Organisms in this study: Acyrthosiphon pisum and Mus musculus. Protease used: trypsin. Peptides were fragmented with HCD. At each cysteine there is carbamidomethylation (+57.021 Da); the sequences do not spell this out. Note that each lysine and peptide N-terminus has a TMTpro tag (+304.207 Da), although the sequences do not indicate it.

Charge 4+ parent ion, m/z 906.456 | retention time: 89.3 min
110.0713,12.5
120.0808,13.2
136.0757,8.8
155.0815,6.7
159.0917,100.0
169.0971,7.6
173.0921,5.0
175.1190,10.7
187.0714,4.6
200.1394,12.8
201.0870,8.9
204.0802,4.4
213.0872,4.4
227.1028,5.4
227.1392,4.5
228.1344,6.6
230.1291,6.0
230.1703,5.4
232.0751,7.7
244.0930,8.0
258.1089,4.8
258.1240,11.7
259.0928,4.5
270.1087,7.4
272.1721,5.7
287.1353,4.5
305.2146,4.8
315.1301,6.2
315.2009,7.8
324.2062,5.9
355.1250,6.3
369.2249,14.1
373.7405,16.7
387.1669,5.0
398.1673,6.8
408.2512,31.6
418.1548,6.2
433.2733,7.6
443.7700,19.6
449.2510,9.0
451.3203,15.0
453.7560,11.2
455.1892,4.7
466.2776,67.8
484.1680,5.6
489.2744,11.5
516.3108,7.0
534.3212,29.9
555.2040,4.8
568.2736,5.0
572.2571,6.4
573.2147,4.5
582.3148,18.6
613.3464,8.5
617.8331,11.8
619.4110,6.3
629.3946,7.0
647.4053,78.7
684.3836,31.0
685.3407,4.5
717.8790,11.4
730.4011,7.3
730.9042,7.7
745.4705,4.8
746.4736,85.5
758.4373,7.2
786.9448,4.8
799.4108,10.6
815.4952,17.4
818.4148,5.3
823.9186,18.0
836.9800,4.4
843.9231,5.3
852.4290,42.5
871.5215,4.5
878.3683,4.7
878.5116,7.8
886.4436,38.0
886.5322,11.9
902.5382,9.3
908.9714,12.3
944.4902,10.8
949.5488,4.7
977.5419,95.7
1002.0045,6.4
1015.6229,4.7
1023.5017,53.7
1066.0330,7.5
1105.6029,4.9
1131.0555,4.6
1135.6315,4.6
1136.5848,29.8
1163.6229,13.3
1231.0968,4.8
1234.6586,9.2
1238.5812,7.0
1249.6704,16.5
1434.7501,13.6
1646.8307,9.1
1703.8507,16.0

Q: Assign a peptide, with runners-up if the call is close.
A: GATLVCAWAEEGADALGPDGQLLHSDAFPPPR
Conf.: 99%

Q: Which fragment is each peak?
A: 110.0713 H immonium | 120.0808 F immonium | 155.0815 GP internal | 159.0917 W immonium | 173.0921 AT internal | 175.1190 y1 | 187.0714 EG internal | 201.0870 AE internal | 204.0802 CA-28 internal | 213.0872 PD internal | 230.1291 AW-28 internal | 232.0751 CA internal | 244.0930 GAD internal | 258.1089 EGA internal | 258.1240 AW internal | 259.0928 EE internal | 270.1087 GPD internal | 272.1721 y2 | 305.2146 whole tag | 315.1301 GADA internal | 369.2249 y3 | 387.1669 WAE internal | 398.1673 PDGQ internal | 418.1548 CAW internal | 433.2733 b2 | 449.2510 y4-17 | 466.2776 y4 | 516.3108 b3-18 | 534.3212 b3 | 613.3464 y5 | 619.4110 a4 | 629.3946 b4-18 | 647.4053 b4 | 684.3836 y6 | 717.8790 y13^2+ | 746.4736 b5 | 799.4108 y7 | 823.9186 y15^2+ | 843.9231 y16-17^2+ | 852.4290 y16^2+ | 886.4436 y8 | 908.9714 y17^2+ | 944.4902 y18^2+ | 949.5488 a7 | 977.5419 b7 | 1002.0045 y19^2+ | 1023.5017 y9 | 1066.0330 y21^2+ | 1135.6315 a8 | 1136.5848 y10 | 1163.6229 b8 | 1234.6586 b9 | 1249.6704 y11 | 1434.7501 y13 | 1646.8307 y15 | 1703.8507 y16